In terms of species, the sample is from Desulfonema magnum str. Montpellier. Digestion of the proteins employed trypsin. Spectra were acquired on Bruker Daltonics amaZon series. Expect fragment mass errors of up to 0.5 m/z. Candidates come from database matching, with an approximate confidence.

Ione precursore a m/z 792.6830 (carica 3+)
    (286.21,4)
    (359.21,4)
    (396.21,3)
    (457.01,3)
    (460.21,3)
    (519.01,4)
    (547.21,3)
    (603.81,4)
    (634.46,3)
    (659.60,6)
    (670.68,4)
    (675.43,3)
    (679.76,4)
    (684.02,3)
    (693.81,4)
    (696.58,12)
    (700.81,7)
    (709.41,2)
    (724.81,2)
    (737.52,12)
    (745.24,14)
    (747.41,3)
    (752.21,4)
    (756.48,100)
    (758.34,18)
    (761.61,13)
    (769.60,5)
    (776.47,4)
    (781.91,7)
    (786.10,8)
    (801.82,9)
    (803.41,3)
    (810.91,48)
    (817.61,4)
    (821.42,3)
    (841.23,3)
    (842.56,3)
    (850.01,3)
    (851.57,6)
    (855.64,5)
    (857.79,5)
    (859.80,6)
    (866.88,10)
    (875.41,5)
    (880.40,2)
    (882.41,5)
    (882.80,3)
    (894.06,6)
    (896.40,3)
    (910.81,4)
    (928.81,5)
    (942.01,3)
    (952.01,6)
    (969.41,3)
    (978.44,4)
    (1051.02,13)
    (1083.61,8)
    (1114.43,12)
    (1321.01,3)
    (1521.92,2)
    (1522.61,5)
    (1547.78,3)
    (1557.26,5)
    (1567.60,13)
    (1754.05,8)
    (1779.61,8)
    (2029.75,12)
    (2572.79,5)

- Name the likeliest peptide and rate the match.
  GMFFMEFSHYDEVPAQIAEK, very strong

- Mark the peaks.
  460.21 → y4
659.60 → y6
756.48 → y7
855.64 → y8
817.61 → y14++
1114.43 → b9
696.58 → b11++
761.61 → b12++
810.91 → b13++
2029.75 → b17
1051.02 → b18++
801.82 → b13-H2O++